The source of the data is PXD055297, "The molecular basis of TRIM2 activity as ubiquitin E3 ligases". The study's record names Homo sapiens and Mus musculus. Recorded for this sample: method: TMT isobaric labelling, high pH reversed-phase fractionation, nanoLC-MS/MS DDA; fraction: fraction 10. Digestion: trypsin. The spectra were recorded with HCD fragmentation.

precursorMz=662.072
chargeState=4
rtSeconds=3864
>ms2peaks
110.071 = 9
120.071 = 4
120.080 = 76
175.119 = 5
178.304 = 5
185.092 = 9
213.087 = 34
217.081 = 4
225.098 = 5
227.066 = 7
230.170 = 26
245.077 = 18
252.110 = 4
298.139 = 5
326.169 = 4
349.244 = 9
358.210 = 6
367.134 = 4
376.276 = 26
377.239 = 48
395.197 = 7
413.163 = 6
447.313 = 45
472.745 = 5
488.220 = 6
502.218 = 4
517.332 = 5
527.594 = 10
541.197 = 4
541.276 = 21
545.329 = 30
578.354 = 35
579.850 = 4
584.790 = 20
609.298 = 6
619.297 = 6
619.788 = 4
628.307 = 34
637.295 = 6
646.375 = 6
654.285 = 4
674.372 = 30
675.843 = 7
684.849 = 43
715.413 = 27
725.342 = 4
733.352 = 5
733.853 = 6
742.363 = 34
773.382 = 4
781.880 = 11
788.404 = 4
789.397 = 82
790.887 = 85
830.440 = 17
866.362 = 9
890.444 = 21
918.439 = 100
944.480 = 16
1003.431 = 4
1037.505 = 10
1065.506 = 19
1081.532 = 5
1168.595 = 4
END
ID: [TMT6plex]-FPAEDEFPDLSSHNN[Deamidated]HMAK[TMT6plex]
Posterior probability: 95%
Modified residues: a TMT 6/10/11-plex tag on the N-terminus, deamidation on N15 and a TMT 6/10/11-plex tag on K19
Theoretical neutral mass: 2644.2633 Da
Cleavages seen: 17 of 18
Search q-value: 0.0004
Source protein: Creatine kinase B-type (Ckb, Q04447)
Residues: 14-32
Measured neutral mass: 2644.259 Da
Assigned peaks: 376.276 y1 +K[TMT6plex]; 447.313 y2 +A; 578.354 y3 +M; 715.413 y4 +H; 358.210 y4^2; 830.440 y5 +N[Deamidated]; 944.480 y6 +N; 472.745 y6^2; 1081.532 y7 +H; 541.276 y7^2; 584.790 y8^2 +S; 628.307 y9^2 +S; 684.849 y10^2 +L; 742.363 y11^2 +D; 790.887 y12^2 +P; 527.594 y12^3; 377.239 b1 +[TMT6plex]-F; 545.329 b3 +PA; 674.372 b4 +E; 789.397 b5 +D; 918.439 b6 +E; 1065.506 b7 +F; 619.297 y9-H2O^2; 619.788 y9-NH3^2; 675.843 y10-H2O^2; 733.352 y11-H2O^2; 733.853 y11-NH3^2; 781.880 y12-H2O^2; 349.244 a1; 517.332 a3; 646.375 a4; 890.444 a6; 185.092 int. PD-CO; 213.087 int. PD; 217.081 int. ED-CO; 225.098 int. SH; 227.066 int. ED-H2O; 245.077 int. ED; 252.110 int. HN; 298.139 int. PAE; 326.169 int. PDL; 367.134 int. HNN[Deamidated]; 637.295 int. PDLSSH; 110.071 imm H; 120.080 imm F; 230.170 tag ion